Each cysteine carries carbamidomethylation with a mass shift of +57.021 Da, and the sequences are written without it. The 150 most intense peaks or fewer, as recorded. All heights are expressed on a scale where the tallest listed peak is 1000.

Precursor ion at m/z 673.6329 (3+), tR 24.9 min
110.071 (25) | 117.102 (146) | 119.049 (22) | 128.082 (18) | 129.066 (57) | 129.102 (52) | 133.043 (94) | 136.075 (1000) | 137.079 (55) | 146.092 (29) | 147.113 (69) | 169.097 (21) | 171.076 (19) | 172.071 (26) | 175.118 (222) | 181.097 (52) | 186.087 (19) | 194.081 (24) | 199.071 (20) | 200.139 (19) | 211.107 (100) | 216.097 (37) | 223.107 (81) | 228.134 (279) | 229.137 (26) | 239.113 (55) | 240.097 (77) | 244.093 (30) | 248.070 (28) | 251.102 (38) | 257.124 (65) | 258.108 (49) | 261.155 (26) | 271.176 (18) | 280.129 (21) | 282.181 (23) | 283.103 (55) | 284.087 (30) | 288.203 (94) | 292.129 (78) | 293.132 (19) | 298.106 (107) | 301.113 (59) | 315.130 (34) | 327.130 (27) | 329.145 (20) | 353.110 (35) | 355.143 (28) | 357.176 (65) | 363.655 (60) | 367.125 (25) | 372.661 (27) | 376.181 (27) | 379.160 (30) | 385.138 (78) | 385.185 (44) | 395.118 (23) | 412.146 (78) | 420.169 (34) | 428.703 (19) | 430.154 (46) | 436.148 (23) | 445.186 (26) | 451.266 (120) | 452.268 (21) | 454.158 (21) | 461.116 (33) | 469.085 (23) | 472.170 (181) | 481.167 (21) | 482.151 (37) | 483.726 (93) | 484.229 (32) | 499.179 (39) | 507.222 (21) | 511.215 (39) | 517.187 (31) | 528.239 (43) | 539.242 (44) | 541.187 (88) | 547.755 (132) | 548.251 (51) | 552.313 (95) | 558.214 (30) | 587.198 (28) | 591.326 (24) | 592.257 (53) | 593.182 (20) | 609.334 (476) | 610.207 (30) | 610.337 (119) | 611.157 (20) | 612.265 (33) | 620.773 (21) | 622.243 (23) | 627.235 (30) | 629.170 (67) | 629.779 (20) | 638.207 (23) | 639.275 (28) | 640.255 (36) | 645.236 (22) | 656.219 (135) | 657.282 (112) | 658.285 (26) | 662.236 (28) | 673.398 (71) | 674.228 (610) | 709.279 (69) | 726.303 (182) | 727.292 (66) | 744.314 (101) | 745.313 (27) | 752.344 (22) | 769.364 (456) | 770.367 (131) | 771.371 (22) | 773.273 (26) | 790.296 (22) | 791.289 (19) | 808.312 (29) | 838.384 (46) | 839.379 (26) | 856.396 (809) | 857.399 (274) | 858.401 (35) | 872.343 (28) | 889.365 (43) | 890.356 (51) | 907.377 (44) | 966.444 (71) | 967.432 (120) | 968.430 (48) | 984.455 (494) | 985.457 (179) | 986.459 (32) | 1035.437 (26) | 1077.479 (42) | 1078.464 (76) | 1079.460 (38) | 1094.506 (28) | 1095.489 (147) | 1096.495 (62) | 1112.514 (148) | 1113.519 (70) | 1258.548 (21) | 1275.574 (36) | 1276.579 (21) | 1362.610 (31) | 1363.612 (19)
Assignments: 133.043 -> immonium C(cam) | 136.075 -> immonium Y | 137.079 -> immonium Y M+1 | 172.071 -> internal GN | 175.118 -> y_1 | 200.139 -> a_2 | 211.107 -> b_2-NH3 | 216.097 -> internal QS | 223.107 -> internal SY-CO | 228.134 -> b_2 | 229.137 -> b_2 M+1 | 240.097 -> internal QE-H2O | 244.093 -> internal NE | 248.070 -> internal SC | 251.102 -> internal SY | 257.124 -> internal QQ | 258.108 -> internal QE | 271.176 -> y_2-NH3 | 283.103 -> internal EGN-H2O | 288.203 -> y_2 | 292.129 -> internal YQ | 293.132 -> internal YQ M+1 | 301.113 -> internal EGN | 315.130 -> internal QEG | 357.176 -> b_3 | 376.181 -> y_6-H2O++ | 379.160 -> internal SYQ | 385.185 -> y_6++ | 428.703 -> y_7++ | 430.154 -> internal EGNE | 451.266 -> y_3 | 452.268 -> y_3 M+1 | 483.726 -> y_8-H2O++ | 484.229 -> y_8-H2O++ M+1 | 507.222 -> internal SYQQ | 511.215 -> b_5-NH3 | 528.239 -> b_5 | 547.755 -> y_9-H2O++ | 552.313 -> y_4 | 591.326 -> y_5-H2O | 609.334 -> y_5 | 610.337 -> y_5 M+1 | 629.779 -> y_10-NH3++ | 639.275 -> b_6-H2O | 640.255 -> b_6-NH3 | 657.282 -> b_6 | 658.285 -> b_6 M+1 | 726.303 -> b_7-H2O | 727.292 -> b_7-NH3 | 744.314 -> b_7 | 745.313 -> b_7 M+1 | 752.344 -> y_6-NH3 | 769.364 -> y_6 | 770.367 -> y_6 M+1 | 771.371 -> y_6 M+2 | 838.384 -> y_7-H2O | 856.396 -> y_7 | 857.399 -> y_7 M+1 | 858.401 -> y_7 M+2 | 889.365 -> b_8-H2O | 890.356 -> b_8-NH3 | 907.377 -> b_8 | 966.444 -> y_8-H2O | 967.432 -> y_8-NH3 | 968.430 -> y_8-NH3 M+1 | 984.455 -> y_8 | 985.457 -> y_8 M+1 | 986.459 -> y_8 M+2 | 1035.437 -> b_9 | 1094.506 -> y_9-H2O | 1095.489 -> y_9-NH3 | 1096.495 -> y_9-NH3 M+1 | 1112.514 -> y_9 | 1113.519 -> y_9 M+1 | 1258.548 -> y_10-NH3 | 1275.574 -> y_10 | 1276.579 -> y_10 M+1 | 1362.610 -> y_11 | 1363.612 -> y_11 M+1
Candidate: VQEGNESYQQSCGTYLR, firm
Elemental formula: C83H127N25O32S; Precursor error: -1.5 ppm; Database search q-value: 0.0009; Protein: B-cell antigen receptor complex-associated protein alpha chain (CD79A, P11912); Residues: 108-124; Order not shown by the fragments: V1-Q2, G4-N5

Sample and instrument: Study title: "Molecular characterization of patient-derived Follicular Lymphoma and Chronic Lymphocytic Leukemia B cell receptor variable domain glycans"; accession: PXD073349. The sample was prepared from Homo sapiens. Gel bands reduced (DTT), alkylated (iodoacetamide), in-gel trypsin digestion, optionally followed by endo Glu-C; C18 nanoHPLC (50 cm) coupled to Orbitrap Exploris 480, DDA Top20 HCD with HexNAc oxonium (204.087) triggered stepped-energy MS2. The sample: material: B cell receptor immunoglobulin (gel band); isotype: IgG. The peptides come from proteins digested with trypsin. Instrument: Orbitrap Exploris 480.